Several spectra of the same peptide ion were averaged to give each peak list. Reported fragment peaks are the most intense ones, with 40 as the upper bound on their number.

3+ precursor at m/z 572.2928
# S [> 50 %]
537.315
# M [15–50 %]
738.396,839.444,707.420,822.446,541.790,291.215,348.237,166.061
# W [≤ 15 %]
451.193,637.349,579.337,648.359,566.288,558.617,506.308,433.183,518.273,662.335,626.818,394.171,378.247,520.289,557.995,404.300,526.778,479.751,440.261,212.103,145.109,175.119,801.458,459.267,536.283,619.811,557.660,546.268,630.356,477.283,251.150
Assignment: (+144.10)-HSPIC(+57.02)HTTMAFLR
Confidence: firm
PTMs: an iTRAQ 4-plex tag on the N-terminus and carbamidomethylation on C5
Formula: C72[13C]3H119N22[15N]O19S2
Bond coverage: 6 of 12
Identified fragments: y6+ 738.40, y7+ 839.44, int TMAF 451.19, y5+ 637.35, b4+ 579.34, precursor-H2O+++ 566.29, y4+ 506.31, y8-H2O++ 479.75, tag ion 145.11, y1+ 175.12

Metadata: Species: Plasmodium falciparum. Tandem mass spectra were obtained by HCD.